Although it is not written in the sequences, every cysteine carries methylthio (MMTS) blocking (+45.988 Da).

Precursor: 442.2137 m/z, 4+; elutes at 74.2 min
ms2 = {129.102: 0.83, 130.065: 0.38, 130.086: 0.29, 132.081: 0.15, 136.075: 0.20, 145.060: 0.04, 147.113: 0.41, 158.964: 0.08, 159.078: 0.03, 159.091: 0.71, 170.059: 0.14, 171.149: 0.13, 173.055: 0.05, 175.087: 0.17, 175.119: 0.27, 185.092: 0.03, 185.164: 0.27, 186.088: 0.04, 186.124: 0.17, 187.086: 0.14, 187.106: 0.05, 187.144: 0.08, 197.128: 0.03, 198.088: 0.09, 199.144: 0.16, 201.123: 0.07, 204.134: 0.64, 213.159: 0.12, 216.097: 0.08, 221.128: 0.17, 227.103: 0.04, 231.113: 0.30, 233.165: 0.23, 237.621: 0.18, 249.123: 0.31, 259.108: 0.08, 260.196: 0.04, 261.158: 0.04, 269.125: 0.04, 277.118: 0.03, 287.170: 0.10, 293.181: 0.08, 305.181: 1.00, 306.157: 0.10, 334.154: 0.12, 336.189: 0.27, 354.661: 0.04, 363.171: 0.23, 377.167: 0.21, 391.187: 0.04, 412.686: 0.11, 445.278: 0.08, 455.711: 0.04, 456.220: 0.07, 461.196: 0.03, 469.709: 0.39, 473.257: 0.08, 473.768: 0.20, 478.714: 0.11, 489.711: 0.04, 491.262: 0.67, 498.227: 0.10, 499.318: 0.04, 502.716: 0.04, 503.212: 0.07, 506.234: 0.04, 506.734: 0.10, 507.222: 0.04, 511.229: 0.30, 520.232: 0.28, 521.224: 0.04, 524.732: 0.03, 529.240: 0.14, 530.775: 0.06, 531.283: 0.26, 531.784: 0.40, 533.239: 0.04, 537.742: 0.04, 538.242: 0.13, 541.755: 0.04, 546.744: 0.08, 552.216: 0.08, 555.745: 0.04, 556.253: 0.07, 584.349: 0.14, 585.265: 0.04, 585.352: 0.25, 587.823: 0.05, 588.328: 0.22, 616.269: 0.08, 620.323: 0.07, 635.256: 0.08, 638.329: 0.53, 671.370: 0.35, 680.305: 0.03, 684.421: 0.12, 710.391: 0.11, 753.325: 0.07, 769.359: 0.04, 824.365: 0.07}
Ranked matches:
1. EFKNDHANTAFWTGK | 99%
Formula: C80H112N22O24 | Error: +2.1 ppm | Intensity explained: 50% | Cleavages seen: 8 of 14 | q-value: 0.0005 | Observed mass: 1764.826 Da
Assignments:
ion	m/z
y3	305.181
y1-H2O	129.102
immonium W	159.091
y4	491.262
y2	204.134
y5	638.329
y1	147.113
b8-H2O 2+	469.709
a2	249.123
y1-NH3	130.086
b9-H2O 2+	520.232
b6-H2O 2+	377.167
y4-NH3 2+	237.621
y2-H2O	186.124
b9 2+	529.240
internal-FW	334.154
b8 2+	478.714
b7-H2O 2+	412.686
y3-H2O	287.170
internal-FW-CO	306.157
internal-NT-H2O	198.088
b5-H2O	616.269
internal-NT	216.097
b2-H2O	259.108
y5-H2O	620.323
b6-H2O	753.325
b7-H2O	824.365
y2-NH3	187.106
internal-AN	186.088
b10-H2O 2+	555.745
internal-TG	159.078
b2	277.118

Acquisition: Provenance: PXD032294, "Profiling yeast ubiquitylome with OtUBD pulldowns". Sample source (organism): Saccharomyces cerevisiae. The sample: material: whole cell lysate, affinity pulldown eluate; medium: YPD; time: mid-exponential phase. Proteolysis: trypsin. Instrument: Q Exactive.